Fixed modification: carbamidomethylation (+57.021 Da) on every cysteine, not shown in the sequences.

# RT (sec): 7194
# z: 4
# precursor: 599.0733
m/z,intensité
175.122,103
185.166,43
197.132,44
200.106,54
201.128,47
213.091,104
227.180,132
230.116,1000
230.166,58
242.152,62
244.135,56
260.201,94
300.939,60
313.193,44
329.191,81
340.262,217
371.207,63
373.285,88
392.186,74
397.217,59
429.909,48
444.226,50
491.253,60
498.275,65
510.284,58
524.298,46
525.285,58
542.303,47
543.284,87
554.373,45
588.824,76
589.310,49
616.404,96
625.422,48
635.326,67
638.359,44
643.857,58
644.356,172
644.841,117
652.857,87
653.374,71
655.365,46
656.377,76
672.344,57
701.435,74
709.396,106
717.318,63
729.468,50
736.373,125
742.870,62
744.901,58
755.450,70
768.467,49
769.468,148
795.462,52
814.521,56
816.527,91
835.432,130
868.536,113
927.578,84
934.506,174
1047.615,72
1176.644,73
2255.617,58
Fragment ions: {"y1": 175.122, "b2": 200.106, "b3": 313.193, "b4-NH3": 397.217, "int. LTEF": 491.253, "y8++": 524.298, "b5": 543.284, "y9++": 588.824, "y4": 635.326, "y10-H2O++": 643.857, "y10++": 652.857, "b6-H2O": 672.344, "y11++": 709.396, "y5": 736.373, "y12++": 744.901, "y6": 835.432, "y7": 934.506, "y8": 1047.615, "y9": 1176.644}
First choice: QALTEFNTAIQEIVVTHWHR
Assignment confidence: very high, 99%
Alternatives: none
Formula: C108H165N31O31
Calculated mass: 2392.2288 Da
Error: +14.7 ppm
Explained intensity: 26%
Bonds covered: 13 of 19
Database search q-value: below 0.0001
Protein's organism: Homo sapiens

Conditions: The sample material stems from Homo sapiens. The protease used was trypsin. Instrument used: Q Exactive. Fragmentation used: HCD.